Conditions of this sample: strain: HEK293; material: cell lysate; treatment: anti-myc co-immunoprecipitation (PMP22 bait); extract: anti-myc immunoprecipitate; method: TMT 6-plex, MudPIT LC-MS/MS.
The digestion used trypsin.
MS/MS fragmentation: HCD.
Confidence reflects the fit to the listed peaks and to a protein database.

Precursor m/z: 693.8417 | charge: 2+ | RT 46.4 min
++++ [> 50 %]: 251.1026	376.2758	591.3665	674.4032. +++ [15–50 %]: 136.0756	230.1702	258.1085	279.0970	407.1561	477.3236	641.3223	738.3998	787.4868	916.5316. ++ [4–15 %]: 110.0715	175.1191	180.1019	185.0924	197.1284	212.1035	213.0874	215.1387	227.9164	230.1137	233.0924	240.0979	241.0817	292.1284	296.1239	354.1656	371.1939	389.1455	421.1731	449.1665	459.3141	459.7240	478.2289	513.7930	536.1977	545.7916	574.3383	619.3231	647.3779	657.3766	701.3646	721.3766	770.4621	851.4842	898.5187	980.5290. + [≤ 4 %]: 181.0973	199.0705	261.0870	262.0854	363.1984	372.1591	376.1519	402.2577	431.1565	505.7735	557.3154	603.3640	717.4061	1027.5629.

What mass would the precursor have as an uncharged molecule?
It comes to 1385.669 Da, via (m/z − 1.00728) × 2.

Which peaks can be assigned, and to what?
376.28 [y1 +K[+229.1629]], 477.32 [y2 +T], 591.37 [y3 +N], 738.40 [y4 +M[+15.9949]], 851.48 [y5 +L], 980.53 [y6 +E], 279.10 [b2 +DY], 407.16 [b3 +Q], 536.20 [b4 +E], 459.31 [y2-H2O], 574.34 [y3-NH3], 674.40 [y4-CH4SO], 721.38 [y4-NH3], 787.49 [y5-CH4SO], 916.53 [y6-CH4SO], 545.79 [y7-H2O(2+)], 261.09 [b2-H2O], 389.15 [b3-H2O], 251.10 [a2], 230.11 [QE-CO internal], 240.10 [QE-H2O internal], 258.11 [QE internal], 262.09 [M[+15.9949]N internal], 292.13 [YQ internal], 371.19 [QEL internal], 421.17 [YQE internal], 136.08 [immonium Y], 230.17 [cleaved tag]

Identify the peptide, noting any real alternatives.
1. DYQELM[+15.9949]NTK[+229.1629] - very high, 99%

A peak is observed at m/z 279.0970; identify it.
The signal at m/z 279.0970 is annotated b2: the first 2 residues (DY), charge 1+.